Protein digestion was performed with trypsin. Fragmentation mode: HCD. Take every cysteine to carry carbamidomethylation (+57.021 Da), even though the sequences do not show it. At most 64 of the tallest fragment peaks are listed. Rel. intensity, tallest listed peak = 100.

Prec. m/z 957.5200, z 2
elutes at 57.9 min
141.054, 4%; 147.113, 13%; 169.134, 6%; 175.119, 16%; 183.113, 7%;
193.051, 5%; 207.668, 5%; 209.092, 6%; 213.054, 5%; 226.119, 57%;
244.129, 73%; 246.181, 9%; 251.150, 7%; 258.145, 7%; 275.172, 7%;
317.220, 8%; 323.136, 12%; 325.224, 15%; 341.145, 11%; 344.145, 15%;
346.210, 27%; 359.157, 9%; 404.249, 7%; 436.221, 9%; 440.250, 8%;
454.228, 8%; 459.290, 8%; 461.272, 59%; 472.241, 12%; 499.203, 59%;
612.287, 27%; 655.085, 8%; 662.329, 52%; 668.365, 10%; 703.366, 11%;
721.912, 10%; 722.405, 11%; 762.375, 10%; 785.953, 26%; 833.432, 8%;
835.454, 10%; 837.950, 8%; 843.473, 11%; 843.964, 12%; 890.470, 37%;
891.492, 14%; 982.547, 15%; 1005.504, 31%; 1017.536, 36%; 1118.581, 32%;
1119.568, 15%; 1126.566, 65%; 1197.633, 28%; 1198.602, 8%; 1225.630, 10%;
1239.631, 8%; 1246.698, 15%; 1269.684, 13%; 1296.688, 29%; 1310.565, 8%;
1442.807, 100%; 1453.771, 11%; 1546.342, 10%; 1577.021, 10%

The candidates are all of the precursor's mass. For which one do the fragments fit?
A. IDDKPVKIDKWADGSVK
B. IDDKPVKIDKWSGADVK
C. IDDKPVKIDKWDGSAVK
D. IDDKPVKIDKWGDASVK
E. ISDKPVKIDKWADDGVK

Final answer: C, IDDKPVKIDKWDGSAVK.

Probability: 99%
Assigned peaks:
147.113: y1
246.181: y2
317.220: y3
404.249: y4
461.272: y5
762.375: y7
890.470: y8
1005.504: y9
1118.581: y10
1246.698: y11
1442.807: y13
721.912: y13^2
785.953: y14^2
843.473: y15^2
344.145: b3
472.241: b4
668.365: b6
1453.771: b12
454.228: b4-H2O
258.145: int SAV
325.224: int KPV
359.157: int DDK
440.250: int DKPV